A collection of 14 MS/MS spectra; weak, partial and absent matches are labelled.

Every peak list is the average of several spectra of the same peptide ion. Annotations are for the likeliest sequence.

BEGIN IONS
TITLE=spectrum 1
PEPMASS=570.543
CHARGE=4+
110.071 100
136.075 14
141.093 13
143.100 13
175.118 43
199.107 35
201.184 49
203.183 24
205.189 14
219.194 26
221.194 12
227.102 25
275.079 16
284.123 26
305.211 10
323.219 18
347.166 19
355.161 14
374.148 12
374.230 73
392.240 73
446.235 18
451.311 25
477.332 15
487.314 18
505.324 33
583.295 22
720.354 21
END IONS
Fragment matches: y1 at 175.12, y3 at 347.17, y4 at 446.24, y5 at 583.30, y6 at 720.35, b1 at 392.24, b2 at 505.32, b2-H2O at 487.31, a2 at 477.33, internal-PE-CO at 199.11, internal-PE at 227.10, internal-C(+57.02)N at 275.08, internal-PEG at 284.12, internal-PEGA at 355.16, internal-VC(+57.02)N at 374.15, immonium H at 110.07, whole tag at 305.21
Top hit: (+304.21)-SIPEGAVVC(+57.02)NVEHHVGDR (very likely, 90%)

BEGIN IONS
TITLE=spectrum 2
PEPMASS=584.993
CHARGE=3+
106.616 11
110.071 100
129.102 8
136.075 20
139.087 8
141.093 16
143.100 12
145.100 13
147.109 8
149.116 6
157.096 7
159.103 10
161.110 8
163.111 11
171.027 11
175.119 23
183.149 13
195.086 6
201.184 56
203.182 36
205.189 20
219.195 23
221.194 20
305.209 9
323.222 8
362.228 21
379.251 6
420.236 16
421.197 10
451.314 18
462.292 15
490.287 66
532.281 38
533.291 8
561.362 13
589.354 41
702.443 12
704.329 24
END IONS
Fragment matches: y1 at 175.12, y5 at 532.28, y7 at 704.33, y8++ at 421.20, b1 at 362.23, b2 at 490.29, b3 at 589.35, b4 at 702.44, a2 at 462.29, a3 at 561.36, internal-HG at 195.09, immonium H at 110.07, whole tag at 305.21, y5 iso1 at 533.29
Top hit: (+304.21)-GQVLPIHGDGSNVR (near certain, 99%)

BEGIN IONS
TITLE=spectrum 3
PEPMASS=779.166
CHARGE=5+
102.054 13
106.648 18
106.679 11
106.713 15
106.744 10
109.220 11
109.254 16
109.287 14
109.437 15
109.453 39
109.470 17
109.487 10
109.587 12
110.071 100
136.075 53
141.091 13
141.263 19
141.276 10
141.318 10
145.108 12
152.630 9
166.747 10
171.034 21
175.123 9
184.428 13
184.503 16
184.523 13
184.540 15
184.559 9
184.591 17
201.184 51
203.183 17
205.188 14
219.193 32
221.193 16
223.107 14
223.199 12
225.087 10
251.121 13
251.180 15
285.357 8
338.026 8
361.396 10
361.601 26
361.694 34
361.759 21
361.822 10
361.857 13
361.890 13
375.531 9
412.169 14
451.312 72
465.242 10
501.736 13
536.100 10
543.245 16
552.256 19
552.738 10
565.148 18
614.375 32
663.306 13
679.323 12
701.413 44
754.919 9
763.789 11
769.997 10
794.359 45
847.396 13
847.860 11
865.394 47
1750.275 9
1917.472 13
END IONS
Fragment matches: y1 at 451.31, y2 at 614.38, y3 at 701.41, b1 at 465.24, b3 at 679.32, b4 at 794.36, b5 at 865.39, b6++ at 501.74, b7++ at 552.26, b16+++ at 770.00, b5-H2O at 847.40, b7-H2O++ at 543.25, immonium E at 102.05, immonium H at 110.07, immonium Y at 136.08
Top hit: (+304.21)-C(+57.02)VDDAHTFQQEGWHYELNDPSEDISYK(+304.21) (very likely, 90%)

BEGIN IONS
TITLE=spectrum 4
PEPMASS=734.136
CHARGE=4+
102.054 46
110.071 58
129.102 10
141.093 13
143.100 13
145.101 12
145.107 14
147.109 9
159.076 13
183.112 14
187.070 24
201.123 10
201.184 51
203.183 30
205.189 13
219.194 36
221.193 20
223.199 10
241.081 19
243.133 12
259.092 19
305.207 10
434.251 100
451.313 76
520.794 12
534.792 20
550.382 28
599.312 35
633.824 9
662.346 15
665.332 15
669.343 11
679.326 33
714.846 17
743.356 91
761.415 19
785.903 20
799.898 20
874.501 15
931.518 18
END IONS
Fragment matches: y1 at 451.31, y2 at 550.38, b1 at 434.25, b3 at 662.35, b4 at 761.42, b5 at 874.50, b6 at 931.52, b7++ at 534.79, b8++ at 599.31, b9++ at 679.33, b10++ at 714.85, b11++ at 743.36, b12++ at 799.90, internal-GE-CO at 159.08, internal-GE at 187.07, internal-EE-H2O at 241.08, internal-IE at 243.13, internal-EE at 259.09, immonium E at 102.05, immonium H at 110.07, whole tag at 305.21
Top hit: (+304.21)-EPMVIGHEC(+57.02)AGIIEEVGEEVK(+304.21) (near certain, 99%)

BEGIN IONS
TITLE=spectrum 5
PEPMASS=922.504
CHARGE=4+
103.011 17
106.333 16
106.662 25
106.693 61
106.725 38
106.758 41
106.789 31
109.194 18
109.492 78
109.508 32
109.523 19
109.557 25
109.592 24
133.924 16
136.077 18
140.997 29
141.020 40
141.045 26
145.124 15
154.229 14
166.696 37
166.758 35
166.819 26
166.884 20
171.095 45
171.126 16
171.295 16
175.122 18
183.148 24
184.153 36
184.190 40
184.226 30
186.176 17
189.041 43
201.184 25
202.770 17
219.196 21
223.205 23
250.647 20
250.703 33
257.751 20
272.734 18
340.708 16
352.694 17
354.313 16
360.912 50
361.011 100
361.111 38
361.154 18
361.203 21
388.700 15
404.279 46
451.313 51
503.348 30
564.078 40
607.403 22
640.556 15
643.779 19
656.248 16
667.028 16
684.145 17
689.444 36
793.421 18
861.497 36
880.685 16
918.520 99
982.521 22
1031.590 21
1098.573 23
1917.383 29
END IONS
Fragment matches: y1 at 451.31, y3 at 607.40, b1 at 404.28, b2 at 503.35, b4 at 689.44, b6 at 861.50, b7 at 918.52, b8 at 1031.59, immonium Y at 136.08
Top hit: (+304.21)-VVSVGDGIAQVYGLNEIQAGEMVLFAN(+0.98)GVK(+304.21) (toss-up, 60%); alternatively (+304.21)-VVSVGDGIAQVYGLN(+0.98)EIQAGEMVLFANGVK(+304.21) (long shot, 10%); alternatively (+304.21)-VVSVGDGIAQ(+0.98)VYGLNEIQAGEMVLFANGVK(+304.21) (long shot, 10%); alternatively (+304.21)-VVSVGDGIAQVYGLNEIQ(+0.98)AGEMVLFANGVK(+304.21) (long shot, 10%)
The peaks do not settle the modification site.

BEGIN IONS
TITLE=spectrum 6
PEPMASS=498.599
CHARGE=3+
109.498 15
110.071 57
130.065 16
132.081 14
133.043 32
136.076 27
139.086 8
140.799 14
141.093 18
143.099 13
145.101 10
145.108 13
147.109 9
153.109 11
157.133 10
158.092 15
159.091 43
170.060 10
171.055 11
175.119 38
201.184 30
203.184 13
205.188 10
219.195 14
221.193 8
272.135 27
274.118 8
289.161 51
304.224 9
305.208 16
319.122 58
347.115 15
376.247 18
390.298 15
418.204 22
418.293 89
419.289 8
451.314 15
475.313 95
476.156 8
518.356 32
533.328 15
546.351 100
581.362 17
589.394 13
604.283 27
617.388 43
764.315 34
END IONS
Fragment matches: y1 at 175.12, y2 at 289.16, y3 at 418.20, y4 at 604.28, y5 at 764.32, b1 at 418.29, b2 at 475.31, b3 at 546.35, b4 at 617.39, y1-NH3 at 158.09, y2-NH3 at 272.14, a1 at 390.30, a3 at 518.36, a4 at 589.39, internal-IC(+57.02) at 274.12, internal-C(+57.02)W-CO at 319.12, internal-C(+57.02)W at 347.12, internal-C(+57.02)WE at 476.16, immonium C(cam) at 133.04, immonium W at 159.09, whole tag at 305.21, b1 iso1 at 419.29
Top hit: (+304.21)-LGAAIC(+57.02)WENR (likely, 80%); alternatively (+304.21)-IGAAIC(+57.02)WENR (long shot, 15%)
I/L variants: identical fragment masses.

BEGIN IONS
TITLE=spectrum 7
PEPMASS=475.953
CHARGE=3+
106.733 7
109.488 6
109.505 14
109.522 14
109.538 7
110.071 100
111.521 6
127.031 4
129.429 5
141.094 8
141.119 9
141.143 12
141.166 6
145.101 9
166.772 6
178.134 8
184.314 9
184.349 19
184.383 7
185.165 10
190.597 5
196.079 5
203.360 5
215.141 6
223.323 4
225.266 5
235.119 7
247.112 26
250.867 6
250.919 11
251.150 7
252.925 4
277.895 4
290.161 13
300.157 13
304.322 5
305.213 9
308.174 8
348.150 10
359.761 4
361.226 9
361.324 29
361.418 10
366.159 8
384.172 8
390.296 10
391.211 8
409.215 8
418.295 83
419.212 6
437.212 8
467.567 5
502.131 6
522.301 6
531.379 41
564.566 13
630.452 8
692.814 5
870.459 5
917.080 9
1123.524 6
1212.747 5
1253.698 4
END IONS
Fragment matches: y2 at 247.11, y3 at 384.17, b1 at 418.30, b2 at 531.38, b3 at 630.45, y3-H2O at 366.16, a1 at 390.30, internal-IEG at 300.16, internal-GLH at 308.17, internal-EGLH at 437.21, immonium H at 110.07, whole tag at 305.21
Top hit: (+304.21)-ILVIEGLHPM (near certain, 99%)

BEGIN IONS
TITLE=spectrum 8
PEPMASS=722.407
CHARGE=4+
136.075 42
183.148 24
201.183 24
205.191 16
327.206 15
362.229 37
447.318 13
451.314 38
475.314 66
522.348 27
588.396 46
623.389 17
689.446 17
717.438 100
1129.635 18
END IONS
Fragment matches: y1 at 451.31, y2 at 522.35, y3 at 623.39, b1 at 362.23, b2 at 475.31, b3 at 588.40, b4 at 717.44, b8 at 1129.64, a2 at 447.32, a4 at 689.45, immonium Y at 136.08
Top hit: (+304.21)-GIIEPISDVYVNLVNADFTAK(+304.21) (very likely, 90%)

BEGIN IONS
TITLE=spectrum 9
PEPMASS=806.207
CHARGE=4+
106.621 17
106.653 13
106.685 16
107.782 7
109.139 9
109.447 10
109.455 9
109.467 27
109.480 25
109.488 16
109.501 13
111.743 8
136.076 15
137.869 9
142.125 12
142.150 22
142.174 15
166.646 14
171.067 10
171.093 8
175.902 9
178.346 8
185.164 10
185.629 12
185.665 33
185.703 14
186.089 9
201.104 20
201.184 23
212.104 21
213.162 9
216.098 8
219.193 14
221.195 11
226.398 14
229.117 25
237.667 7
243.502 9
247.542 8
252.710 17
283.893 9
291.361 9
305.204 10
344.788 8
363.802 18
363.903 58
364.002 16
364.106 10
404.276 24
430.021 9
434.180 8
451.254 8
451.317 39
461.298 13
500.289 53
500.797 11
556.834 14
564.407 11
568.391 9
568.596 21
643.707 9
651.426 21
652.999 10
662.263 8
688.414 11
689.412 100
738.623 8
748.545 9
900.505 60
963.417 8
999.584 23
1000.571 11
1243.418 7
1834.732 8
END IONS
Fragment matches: y1 at 451.32, y2 at 564.41, y3 at 651.43, b1 at 404.28, b2 at 461.30, b4 at 689.41, b6 at 900.51, b7 at 999.58, immonium Y at 136.08, b7 iso1 at 1000.57
Top hit: (+304.21)-VGLDPNVLVEVVSQGAINAPMYSLK(+304.21) (very likely, 90%)

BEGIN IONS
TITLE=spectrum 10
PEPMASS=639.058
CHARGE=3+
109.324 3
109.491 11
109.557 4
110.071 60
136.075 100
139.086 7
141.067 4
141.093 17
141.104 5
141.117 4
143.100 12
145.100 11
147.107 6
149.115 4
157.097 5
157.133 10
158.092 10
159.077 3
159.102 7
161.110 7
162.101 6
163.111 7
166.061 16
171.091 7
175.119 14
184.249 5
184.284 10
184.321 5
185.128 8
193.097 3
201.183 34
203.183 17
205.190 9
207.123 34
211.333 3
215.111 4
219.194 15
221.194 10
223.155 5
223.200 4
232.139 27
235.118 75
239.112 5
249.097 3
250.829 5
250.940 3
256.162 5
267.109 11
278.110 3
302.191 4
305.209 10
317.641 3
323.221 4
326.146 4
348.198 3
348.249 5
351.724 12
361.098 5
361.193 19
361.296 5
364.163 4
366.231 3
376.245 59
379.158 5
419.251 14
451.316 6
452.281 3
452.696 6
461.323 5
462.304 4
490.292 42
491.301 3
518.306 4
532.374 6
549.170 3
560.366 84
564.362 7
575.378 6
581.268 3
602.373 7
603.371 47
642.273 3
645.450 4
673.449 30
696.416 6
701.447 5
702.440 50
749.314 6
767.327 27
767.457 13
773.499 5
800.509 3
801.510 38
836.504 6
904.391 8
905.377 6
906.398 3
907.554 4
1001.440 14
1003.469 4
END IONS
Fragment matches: y1 at 451.32, y4 at 696.42, y5 at 767.46, b1 at 419.25, b2 at 490.29, b3 at 603.37, b4 at 702.44, b5 at 801.51, b7++ at 518.31, a2 at 462.30, a3 at 575.38, internal-PHI at 348.20, immonium H at 110.07, whole tag at 305.21, b2 iso1 at 491.30
Top hit: (+304.21)-NAIVVPHIASASK(+304.21) (near certain, 99%)

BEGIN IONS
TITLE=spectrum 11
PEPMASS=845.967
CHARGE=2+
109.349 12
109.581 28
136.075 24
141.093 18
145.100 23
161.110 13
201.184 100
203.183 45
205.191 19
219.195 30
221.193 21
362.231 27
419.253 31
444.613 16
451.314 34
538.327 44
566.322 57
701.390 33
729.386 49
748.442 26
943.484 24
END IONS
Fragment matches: y1 at 451.31, y4 at 748.44, b1 at 362.23, b2 at 419.25, b3 at 566.32, b4 at 729.39, b6 at 943.48, a3 at 538.33, a4 at 701.39, immonium Y at 136.08
Top hit: (+304.21)-GGFYVDPEAK(+304.21) (near certain, 99%)

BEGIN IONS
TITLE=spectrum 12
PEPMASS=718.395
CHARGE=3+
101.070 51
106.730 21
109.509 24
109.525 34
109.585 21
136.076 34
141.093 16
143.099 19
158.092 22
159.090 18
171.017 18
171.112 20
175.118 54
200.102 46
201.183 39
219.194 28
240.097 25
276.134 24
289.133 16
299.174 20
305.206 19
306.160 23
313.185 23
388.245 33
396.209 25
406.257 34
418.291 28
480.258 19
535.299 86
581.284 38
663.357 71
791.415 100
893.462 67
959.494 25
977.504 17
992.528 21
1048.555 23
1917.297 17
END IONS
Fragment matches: y1 at 175.12, y2 at 306.16, y4 at 581.28, y7 at 893.46, y8 at 992.53, b1 at 406.26, b2 at 535.30, b3 at 663.36, b4 at 791.42, b6 at 977.50, b7 at 1048.56, y1-NH3 at 158.09, y2-NH3 at 289.13, b6-H2O at 959.49, internal-VA at 171.11, internal-AQ at 200.10, internal-FQ at 276.13, internal-VAQ at 299.17, internal-AQI at 313.19, immonium Q at 101.07, whole tag at 305.21
Top hit: (+304.21)-TEQQVSALVAQIFQMR (near certain, 99%)

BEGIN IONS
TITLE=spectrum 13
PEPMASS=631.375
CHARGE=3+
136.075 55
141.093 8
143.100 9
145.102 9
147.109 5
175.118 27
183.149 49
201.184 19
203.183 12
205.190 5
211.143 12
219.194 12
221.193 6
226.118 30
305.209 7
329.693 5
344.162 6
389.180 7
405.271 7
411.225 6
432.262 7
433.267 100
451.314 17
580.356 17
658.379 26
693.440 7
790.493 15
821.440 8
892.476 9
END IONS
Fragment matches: y1 at 451.31, y2 at 580.36, y3 at 693.44, y4 at 790.49, b1 at 433.27, b3 at 658.38, b4 at 821.44, b5 at 892.48, a1 at 405.27, internal-PL-CO at 183.15, internal-PL at 211.14, internal-PQ at 226.12, internal-PQY at 389.18, immonium Y at 136.08, whole tag at 305.21
Top hit: (+304.21)-QPQYAPLPIEK(+304.21) (near certain, 99%)

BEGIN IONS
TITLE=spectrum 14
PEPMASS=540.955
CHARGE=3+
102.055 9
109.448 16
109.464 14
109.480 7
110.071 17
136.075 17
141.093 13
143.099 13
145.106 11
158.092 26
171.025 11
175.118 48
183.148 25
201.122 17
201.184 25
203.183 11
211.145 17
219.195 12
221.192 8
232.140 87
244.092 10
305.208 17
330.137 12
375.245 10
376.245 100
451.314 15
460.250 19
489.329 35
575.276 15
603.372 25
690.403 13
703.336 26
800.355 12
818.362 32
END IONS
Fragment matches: y1 at 175.12, y2 at 232.14, y4 at 460.25, y5 at 575.28, y7 at 703.34, y8 at 818.36, b1 at 376.25, b2 at 489.33, b3 at 603.37, b4 at 690.40, y1-NH3 at 158.09, y3-NH3 at 330.14, y8-H2O at 800.36, internal-SL at 201.12, internal-N(+0.98)GA at 244.09, whole tag at 305.21
Top hit: (+304.21)-AINSLN(+0.98)GADLDGR (near certain, 99%)

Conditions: Biological source: Arabidopsis thaliana. Fragmentation by HCD.